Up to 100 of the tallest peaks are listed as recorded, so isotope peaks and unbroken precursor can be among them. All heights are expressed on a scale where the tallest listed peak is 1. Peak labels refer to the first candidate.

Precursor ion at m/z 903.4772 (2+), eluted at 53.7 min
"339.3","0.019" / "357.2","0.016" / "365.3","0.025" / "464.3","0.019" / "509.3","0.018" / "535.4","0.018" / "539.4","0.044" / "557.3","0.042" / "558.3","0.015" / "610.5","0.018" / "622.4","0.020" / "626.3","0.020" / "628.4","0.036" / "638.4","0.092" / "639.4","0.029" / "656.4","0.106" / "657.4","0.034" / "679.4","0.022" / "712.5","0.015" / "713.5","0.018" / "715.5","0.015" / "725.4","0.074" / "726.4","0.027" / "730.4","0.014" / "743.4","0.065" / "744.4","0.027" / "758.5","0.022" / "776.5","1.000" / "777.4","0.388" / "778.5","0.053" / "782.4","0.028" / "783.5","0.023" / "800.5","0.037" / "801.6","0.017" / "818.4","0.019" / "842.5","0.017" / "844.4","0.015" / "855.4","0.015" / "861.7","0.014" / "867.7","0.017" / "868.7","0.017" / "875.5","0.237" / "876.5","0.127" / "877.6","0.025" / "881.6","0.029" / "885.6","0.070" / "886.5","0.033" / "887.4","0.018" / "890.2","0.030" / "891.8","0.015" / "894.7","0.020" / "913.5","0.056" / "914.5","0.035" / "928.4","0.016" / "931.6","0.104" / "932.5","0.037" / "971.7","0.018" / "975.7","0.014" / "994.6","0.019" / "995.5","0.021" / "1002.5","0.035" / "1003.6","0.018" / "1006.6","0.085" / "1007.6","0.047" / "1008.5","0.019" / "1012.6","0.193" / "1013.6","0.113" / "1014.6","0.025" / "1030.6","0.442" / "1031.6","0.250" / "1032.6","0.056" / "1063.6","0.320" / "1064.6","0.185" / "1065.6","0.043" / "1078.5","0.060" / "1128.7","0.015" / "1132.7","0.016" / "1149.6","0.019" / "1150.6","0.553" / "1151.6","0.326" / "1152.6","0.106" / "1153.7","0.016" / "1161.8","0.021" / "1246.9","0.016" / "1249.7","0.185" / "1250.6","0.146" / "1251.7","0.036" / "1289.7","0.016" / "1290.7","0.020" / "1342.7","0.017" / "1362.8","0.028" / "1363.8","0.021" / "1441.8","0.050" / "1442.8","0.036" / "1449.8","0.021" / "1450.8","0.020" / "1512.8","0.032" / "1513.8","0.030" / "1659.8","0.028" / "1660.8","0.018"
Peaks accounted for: 365.3 = y3 +AFK | 464.3 = y4 +V | 535.4 = y5 +A | 622.4 = y6 +S | 679.4 = y7 +G | 776.5 = y8 +P | 875.5 = y9 +V | 1006.6 = y10 +M | 1063.6 = y11 +G | 1150.6 = y12 +S | 1249.7 = y13 +V | 1362.8 = y14 +L | 1449.8 = y15 +S | 557.3 = b6 | 656.4 = b7 +V | 743.4 = b8 +S | 800.5 = b9 +G | 931.6 = b10 +M | 1030.6 = b11 +V | 1441.8 = b16 | 1512.8 = b17 +A | 1659.8 = b18 +F | 758.5 = y8-H2O | 539.4 = b6-H2O | 638.4 = b7-H2O | 782.4 = b9-H2O | 913.5 = b10-H2O | 1012.6 = b11-H2O | 628.4 = a7 | 1002.5 = a11 | 558.3 = b6 iso1 | 657.4 = b7 iso1 | 744.4 = b8 iso1 | 777.4 = y8 iso1 | 801.6 = b9 iso1 | 876.5 = y9 iso1 | 932.5 = b10 iso1 | 1007.6 = y10 iso1 | 1013.6 = b11-H2O iso1 | 1031.6 = b11 iso1 | 1064.6 = y11 iso1 | 1151.6 = y12 iso1 | 1250.6 = y13 iso1 | 1363.8 = y14 iso1 | 1442.8 = b16 iso1 | 1450.8 = y15 iso1 | 1513.8 = b17 iso1 | 1660.8 = b18 iso1
Top candidate: GLGESLVSGMVPGSAVAFK
Posterior probability: 99%
Molecular formula: C80H132N20O25S | Monoisotopic mass: 1804.9393 Da | Mass error: +0.3 ppm | Share of listed intensity explained: 81% | Bond coverage: 15 of 18 | Order not fixed by the main ion series: G1-E4

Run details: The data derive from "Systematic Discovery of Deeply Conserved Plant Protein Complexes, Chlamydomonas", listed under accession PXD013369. The sample analysed here came from Chlamydomonas reinhardtii. Conditions of this sample: run type: fraction series; material: whole cells; fraction: 50. Cleavage enzyme: trypsin. Precursors were fragmented using CID. Low-resolution MS/MS; allow 0.5 m/z on fragment masses.